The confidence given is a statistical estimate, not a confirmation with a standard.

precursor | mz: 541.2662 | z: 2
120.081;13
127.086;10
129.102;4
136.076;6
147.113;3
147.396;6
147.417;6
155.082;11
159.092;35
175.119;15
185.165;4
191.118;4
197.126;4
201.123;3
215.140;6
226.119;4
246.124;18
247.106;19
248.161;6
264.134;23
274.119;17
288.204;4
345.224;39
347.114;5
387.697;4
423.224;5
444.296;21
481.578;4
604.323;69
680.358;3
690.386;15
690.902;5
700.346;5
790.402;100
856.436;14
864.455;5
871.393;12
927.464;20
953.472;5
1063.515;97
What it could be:
  QYWC[Carbamidomethyl]VGLR (prob. 0.99)
Formula: C49H72N14O12S | Theoretical neutral mass: 1080.5175 Da | Error: +0.3 ppm | Explained intensity: 52% | Cleavages seen: 7 of 7 | Stretches of unproven order: none
Matched peaks:
120.081;13 unassigned
127.086;10 unassigned
129.102;4 unassigned
136.076;6 imm Y
147.113;3 unassigned
147.396;6 unassigned
147.417;6 unassigned
155.082;11 unassigned
159.092;35 imm W
175.119;15 y1+
185.165;4 unassigned
191.118;4 unassigned
197.126;4 unassigned
201.123;3 unassigned
215.140;6 unassigned
226.119;4 unassigned
246.124;18 unassigned
247.106;19 unassigned
248.161;6 unassigned
264.134;23 a2+
274.119;17 b2-H2O+
288.204;4 y2+
345.224;39 y3+
347.114;5 unassigned
387.697;4 unassigned
423.224;5 unassigned
444.296;21 y4+
481.578;4 unassigned
604.323;69 y5+
680.358;3 unassigned
690.386;15 unassigned
690.902;5 unassigned
700.346;5 unassigned
790.402;100 y6+
856.436;14 unassigned
864.455;5 unassigned
871.393;12 unassigned
927.464;20 unassigned
953.472;5 y7+
1063.515;97 unassigned

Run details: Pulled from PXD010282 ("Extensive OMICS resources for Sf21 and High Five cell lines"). Organisms in this study: Spodoptera frugiperda and Trichoplusia ni. Experimental condition: strain: High Five; material: cells; extract: tryptic peptides, high pH reversed-phase prefractionated; method: MaxQuant Andromeda peak list, HCD FTMS. The digestion used trypsin. Note that fragments of known charge are reported as if singly charged.